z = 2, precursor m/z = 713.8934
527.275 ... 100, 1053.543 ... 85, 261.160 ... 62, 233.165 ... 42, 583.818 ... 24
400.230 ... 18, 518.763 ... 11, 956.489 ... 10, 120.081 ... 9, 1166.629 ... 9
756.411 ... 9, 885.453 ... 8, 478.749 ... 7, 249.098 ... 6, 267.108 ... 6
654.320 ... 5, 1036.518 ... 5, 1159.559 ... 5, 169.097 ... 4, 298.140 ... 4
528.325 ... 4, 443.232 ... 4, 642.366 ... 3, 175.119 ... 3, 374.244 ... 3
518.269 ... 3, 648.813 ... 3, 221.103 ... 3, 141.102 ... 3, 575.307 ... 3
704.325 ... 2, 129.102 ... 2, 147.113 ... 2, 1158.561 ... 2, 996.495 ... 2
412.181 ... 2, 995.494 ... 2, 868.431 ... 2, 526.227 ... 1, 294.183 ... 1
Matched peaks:
  120.08 F immonium
  141.10 int PA-28
  169.10 int PA
  175.12 y1
  233.17 a2
  261.16 b2
  298.14 int PAE
  374.24 b3
  400.23 y3
  412.18 int PAEN
  443.23 y7(2+)
  478.75 y8(2+)
  518.27 y9-18(2+)
  518.76 y9-17(2+)
  526.23 int PAENN
  527.28 y9(2+)
  528.33 y4
  575.31 y10-17(2+)
  583.82 y10(2+)
  642.37 y5
  654.32 int PAENNK
  756.41 y6
  868.43 y7-17
  885.45 y7
  956.49 y8
  1036.52 y9-17
  1053.54 y9
  1166.63 y10
What it could be: {"FLLPAENNKPQR": 0.99}
PTMs: none
Matched intensity: 92%
Neutral mass: 1425.772 Da

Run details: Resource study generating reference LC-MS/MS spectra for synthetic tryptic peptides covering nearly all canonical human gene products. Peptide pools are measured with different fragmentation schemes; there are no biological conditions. Sample details: run type: standard. Peptide fragmentation: HCD. Sample: chemically synthesised peptides.